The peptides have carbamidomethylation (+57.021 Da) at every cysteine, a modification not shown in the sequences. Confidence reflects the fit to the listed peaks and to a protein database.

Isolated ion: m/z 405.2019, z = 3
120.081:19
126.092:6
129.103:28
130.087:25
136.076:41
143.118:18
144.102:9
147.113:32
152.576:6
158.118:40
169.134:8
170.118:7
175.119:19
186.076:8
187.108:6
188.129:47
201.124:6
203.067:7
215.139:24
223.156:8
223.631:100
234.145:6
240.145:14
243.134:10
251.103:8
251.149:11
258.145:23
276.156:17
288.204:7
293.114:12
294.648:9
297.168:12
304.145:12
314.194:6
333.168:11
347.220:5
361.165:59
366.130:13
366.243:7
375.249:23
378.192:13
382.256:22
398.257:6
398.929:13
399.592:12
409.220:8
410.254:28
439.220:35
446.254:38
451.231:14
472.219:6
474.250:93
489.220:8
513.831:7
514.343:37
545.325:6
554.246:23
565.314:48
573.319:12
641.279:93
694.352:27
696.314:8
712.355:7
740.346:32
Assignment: RM[+15.9949]GIVSDYEK
ID confidence: confident, 99%
Elemental formula: C51H84N14O18S | Theoretical neutral mass: 1212.5809 Da | Error: +2.5 ppm | Explained intensity: 49% | Backbone bonds with an ion: 8 of 9 | Protein: Ubiquitin-like modifier-activating enzyme 5 (UBA5, Q9GZZ9) | Protein's organism: Homo sapiens | Observed mass: 1212.584 Da | Residues whose order the peaks leave open: R1-M2
Fragment assignments:
120.081:19 = ?
126.092:6 = ?
129.103:28 = y1-H2O
130.087:25 = y1-NH3
136.076:41 = imm(Y)
143.118:18 = ?
144.102:9 = ?
147.113:32 = y1
152.576:6 = b2(2+)
158.118:40 = ?
169.134:8 = ?
170.118:7 = ?
175.119:19 = ?
186.076:8 = ?
187.108:6 = ?
188.129:47 = ?
201.124:6 = ?
203.067:7 = ?
215.139:24 = ?
223.156:8 = ?
223.631:100 = ?
234.145:6 = ?
240.145:14 = b2-CH4SO
243.134:10 = ?
251.103:8 = ?
251.149:11 = ?
258.145:23 = y2-H2O
276.156:17 = y2
288.204:7 = ?
293.114:12 = ?
294.648:9 = ?
297.168:12 = b3-CH4SO
304.145:12 = b2
314.194:6 = ?
333.168:11 = a3
347.220:5 = ?
361.165:59 = b3
366.130:13 = internal SDY
366.243:7 = ?
375.249:23 = ?
378.192:13 = ?
382.256:22 = ?
398.257:6 = ?
398.929:13 = ?
399.592:12 = ?
409.220:8 = ?
410.254:28 = b4-CH4SO
439.220:35 = y3
446.254:38 = a4
451.231:14 = ?
472.219:6 = ?
474.250:93 = b4
489.220:8 = ?
513.831:7 = ?
514.343:37 = ?
545.325:6 = a5
554.246:23 = y4
565.314:48 = ?
573.319:12 = b5
641.279:93 = y5
694.352:27 = ?
696.314:8 = ?
712.355:7 = ?
740.346:32 = y6

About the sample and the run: The material is from Homo sapiens. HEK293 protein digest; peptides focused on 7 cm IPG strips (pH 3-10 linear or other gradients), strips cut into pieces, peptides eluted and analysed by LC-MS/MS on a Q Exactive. The sample: run type: fraction series; strain: HEK293; material: cells; dose: 250 µg peptide; fraction: 04. Proteolytic enzyme: trypsin. Note that fragmentation was by HCD.